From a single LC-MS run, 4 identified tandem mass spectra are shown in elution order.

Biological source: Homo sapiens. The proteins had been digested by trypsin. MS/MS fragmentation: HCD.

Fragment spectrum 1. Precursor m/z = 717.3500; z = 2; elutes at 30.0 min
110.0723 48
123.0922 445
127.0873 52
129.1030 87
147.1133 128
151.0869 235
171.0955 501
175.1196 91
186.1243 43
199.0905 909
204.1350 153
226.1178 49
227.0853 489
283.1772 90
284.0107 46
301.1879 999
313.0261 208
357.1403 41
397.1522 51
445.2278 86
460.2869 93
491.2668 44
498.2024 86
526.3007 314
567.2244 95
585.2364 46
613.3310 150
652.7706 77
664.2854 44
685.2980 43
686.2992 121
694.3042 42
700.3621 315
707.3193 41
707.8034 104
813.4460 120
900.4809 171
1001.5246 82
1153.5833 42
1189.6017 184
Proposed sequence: [Acetyl]-AMSTTSISSPQPGK
Match probability: 99%
Alternatives: -
Calculated monoisotopic mass: 1432.6868 Da
Precursor mass error: -0.9 ppm
Organism: Homo sapiens
Ions assigned:
- y3, 301.1879
- b2-H2O, 227.0853
- y7, 700.3621
- y5, 526.3007
- y12, 1189.6017
- y9, 900.4809
- y2, 204.1350
- y6, 613.3310
- y1, 147.1133
- y8, 813.4460
- y3-H2O, 283.1772
- y1-H2O, 129.1030
- y10, 1001.5246
- internal PQ, 226.1178
- y2-H2O, 186.1243

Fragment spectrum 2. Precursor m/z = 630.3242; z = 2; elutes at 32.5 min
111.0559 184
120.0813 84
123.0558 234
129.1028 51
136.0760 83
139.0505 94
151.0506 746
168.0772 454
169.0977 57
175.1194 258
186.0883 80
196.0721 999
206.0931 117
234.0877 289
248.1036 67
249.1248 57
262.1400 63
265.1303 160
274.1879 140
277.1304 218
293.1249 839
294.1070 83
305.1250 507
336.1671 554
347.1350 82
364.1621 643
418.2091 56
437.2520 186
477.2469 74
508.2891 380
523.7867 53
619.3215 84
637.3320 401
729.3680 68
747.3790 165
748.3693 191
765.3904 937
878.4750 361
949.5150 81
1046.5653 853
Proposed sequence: [Acetyl]-NGPALQEAYVR
Match probability: 99%
Alternatives: -
Calculated monoisotopic mass: 1258.6306 Da
Precursor mass error: +2.6 ppm
Organism: Homo sapiens
Ions assigned:
- b2-H2O, 196.0721
- y6, 765.3904
- y9, 1046.5653
- b3-H2O, 293.1249
- b4-H2O, 364.1621
- y5, 637.3320
- y4, 508.2891
- y7, 878.4750
- y1, 175.1194
- y6-NH3, 748.3693
- y3, 437.2520
- y6-H2O, 747.3790
- y2, 274.1879
- y5-H2O, 619.3215
- b3-NH3, 294.1070
- immonium Y, 136.0760
- y8, 949.5150
- a2, 186.0883
- b5-H2O, 477.2469
- internal PA, 169.0977
- y9 2+, 523.7867

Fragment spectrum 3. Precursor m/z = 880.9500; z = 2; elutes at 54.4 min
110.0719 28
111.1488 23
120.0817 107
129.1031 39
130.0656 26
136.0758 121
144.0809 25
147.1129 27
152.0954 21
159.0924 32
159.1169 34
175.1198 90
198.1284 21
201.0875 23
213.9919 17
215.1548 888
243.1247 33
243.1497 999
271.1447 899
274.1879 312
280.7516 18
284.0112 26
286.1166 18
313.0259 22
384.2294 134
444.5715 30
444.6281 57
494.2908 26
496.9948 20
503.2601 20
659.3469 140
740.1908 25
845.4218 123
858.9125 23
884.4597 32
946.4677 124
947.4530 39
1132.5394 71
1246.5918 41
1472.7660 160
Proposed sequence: [Acetyl]-FVLINWTGEGVNDVR
Match probability: 99%
Alternatives: -
Calculated monoisotopic mass: 1759.8893 Da
Precursor mass error: -2.2 ppm
Organism: Homo sapiens
Ions assigned:
- b2-H2O, 271.1447
- y2, 274.1879
- y13, 1472.7660
- y6, 659.3469
- b3-H2O, 384.2294
- y9, 946.4677
- y8, 845.4218
- immonium F, 120.0817
- y1, 175.1198
- y10, 1132.5394
- y11, 1246.5918
- immonium W, 159.0924
- y4, 503.2601

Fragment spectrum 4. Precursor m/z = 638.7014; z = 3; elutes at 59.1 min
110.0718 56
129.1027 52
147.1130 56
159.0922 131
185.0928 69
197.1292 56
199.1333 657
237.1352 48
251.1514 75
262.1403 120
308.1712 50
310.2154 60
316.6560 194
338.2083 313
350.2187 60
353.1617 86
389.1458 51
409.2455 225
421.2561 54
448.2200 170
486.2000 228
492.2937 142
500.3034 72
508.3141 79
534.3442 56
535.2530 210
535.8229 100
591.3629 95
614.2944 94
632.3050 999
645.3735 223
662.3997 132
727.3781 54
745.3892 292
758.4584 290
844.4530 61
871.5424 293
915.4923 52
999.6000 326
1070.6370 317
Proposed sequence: [Gln->pyro-Glu]-QILAVHLLQAVLPSWDK
Match probability: 99%
Alternatives: -
Calculated monoisotopic mass: 1913.0775 Da
Precursor mass error: +2.6 ppm
Ions assigned:
- y5, 632.3050
- b9, 999.6000
- b10, 1070.6370
- b3, 338.2083
- b8, 871.5424
- y6, 745.3892
- b7, 758.4584
- internal PSWD, 486.2000
- b4, 409.2455
- b6, 645.3735
- y4, 535.2530
- y5 2+, 316.6560
- y3, 448.2200
- internal HLLQ, 492.2937
- immonium W, 159.0922
- y2, 262.1403
- b10 2+, 535.8229
- y5-H2O, 614.2944
- b5, 508.3141
- internal HL, 251.1514
- b9 2+, 500.3034
- internal PS, 185.0928
- y7, 844.4530
- internal VHL, 350.2187
- a3, 310.2154
- immonium H, 110.0718
- y1, 147.1130
- a2, 197.1292
- internal LAVH, 421.2561
- y6-H2O, 727.3781
- y8, 915.4923
- y1-H2O, 129.1027
- internal SWD, 389.1458
- internal AVH, 308.1712
- internal VH, 237.1352